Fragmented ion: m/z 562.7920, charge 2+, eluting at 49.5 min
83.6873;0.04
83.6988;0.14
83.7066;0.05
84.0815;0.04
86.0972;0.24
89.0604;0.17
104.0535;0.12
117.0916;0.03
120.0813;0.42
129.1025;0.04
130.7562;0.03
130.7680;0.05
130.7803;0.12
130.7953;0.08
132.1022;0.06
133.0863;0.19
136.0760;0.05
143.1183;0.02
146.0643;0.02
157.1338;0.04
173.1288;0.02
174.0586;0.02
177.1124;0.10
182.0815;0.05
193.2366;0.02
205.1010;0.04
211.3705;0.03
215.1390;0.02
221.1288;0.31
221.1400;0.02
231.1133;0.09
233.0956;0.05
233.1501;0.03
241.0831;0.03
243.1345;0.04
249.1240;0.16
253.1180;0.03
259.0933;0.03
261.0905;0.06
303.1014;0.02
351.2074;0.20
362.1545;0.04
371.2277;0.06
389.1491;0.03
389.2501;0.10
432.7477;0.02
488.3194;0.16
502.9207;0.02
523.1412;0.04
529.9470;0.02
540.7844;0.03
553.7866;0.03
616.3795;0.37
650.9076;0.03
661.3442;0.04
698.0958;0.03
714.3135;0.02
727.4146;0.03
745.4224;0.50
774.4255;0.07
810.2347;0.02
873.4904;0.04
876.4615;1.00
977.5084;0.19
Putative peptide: FTMEQVRTL
ID confidence: 99%
Modifications: none
Formula: C49H81N13O15S
Calculated monoisotopic mass: 1123.5696 Da
Error: -0.1 ppm
From protein: Homeobox protein VENTX (VENTX, O95231)
Position in protein: 98-106
Taxon: Homo sapiens
Fragment matches:
| m/z | ion |
|---|---|
| 132.1022 | y_1 |
| 233.1501 | y_2 |
| 389.2501 | y_3 |
| 488.3194 | y_4 |
| 616.3795 | y_5 |
| 745.4224 | y_6 |
| 876.4615 | y_7 |
| 977.5084 | y_8 |
| 249.1240 | b_2 |
| 215.1390 | y_2-H2O |
| 727.4146 | y_6-H2O |
| 231.1133 | b_2-H2O |
| 362.1545 | b_3-H2O |
| 221.1288 | a_2 |
| 553.7866 | parent-H2O^2 |
| 205.1010 | internal TM-CO |
| 233.0956 | internal TM |
| 261.0905 | internal ME |
| 389.1491 | internal MEQ |
| 86.0972 | immonium L/I |
| 104.0535 | immonium M |
| 120.0813 | immonium F |

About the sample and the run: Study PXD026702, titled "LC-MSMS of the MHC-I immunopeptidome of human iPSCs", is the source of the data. Sample: Homo sapiens. Conditions of this sample: strain: hiPSC22; material: cells; treatment: interferon gamma; dose: 40 ng/mL; time: 72 hours; extract: MHC class I immunoprecipitation (W6/32). Note that the peptides were measured with no protease digestion. MS used: Q Exactive HF.